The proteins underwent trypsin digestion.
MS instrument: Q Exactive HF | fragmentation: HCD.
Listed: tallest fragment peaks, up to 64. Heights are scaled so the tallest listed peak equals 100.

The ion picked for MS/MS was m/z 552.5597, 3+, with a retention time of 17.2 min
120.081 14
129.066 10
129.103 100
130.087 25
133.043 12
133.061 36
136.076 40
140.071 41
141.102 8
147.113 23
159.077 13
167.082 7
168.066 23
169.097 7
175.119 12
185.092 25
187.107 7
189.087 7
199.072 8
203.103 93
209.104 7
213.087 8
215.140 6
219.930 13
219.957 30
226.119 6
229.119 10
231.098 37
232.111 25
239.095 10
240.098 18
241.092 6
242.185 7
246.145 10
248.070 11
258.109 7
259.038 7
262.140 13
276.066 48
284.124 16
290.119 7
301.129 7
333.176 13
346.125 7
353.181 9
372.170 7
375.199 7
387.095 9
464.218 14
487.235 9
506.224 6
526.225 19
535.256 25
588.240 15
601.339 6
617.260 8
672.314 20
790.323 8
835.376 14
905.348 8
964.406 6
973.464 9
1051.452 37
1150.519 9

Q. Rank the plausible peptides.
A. TEDC(+57.02)VSEYHAMADK
Probability: 0.99

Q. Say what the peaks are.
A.
mz,ion
147.11,y1
262.14,y2
333.18,y3
464.22,y4
535.26,y5
672.31,y6
835.38,y7
1051.45,y9
526.23,y9(2+)
1150.52,y10
231.10,b2
346.13,b3
129.10,y1-H2O
130.09,y1-NH3
213.09,b2-H2O
203.10,a2
372.17,int. YHA
133.04,immonium C(cam)
136.08,immonium Y

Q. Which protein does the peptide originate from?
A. Dipeptidyl peptidase 1 (BN1205_055330, B9QIL3), residues 452 to 465.

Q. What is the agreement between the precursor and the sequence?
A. That is an error of -1.8 ppm, since the calculated m/z is 552.5607.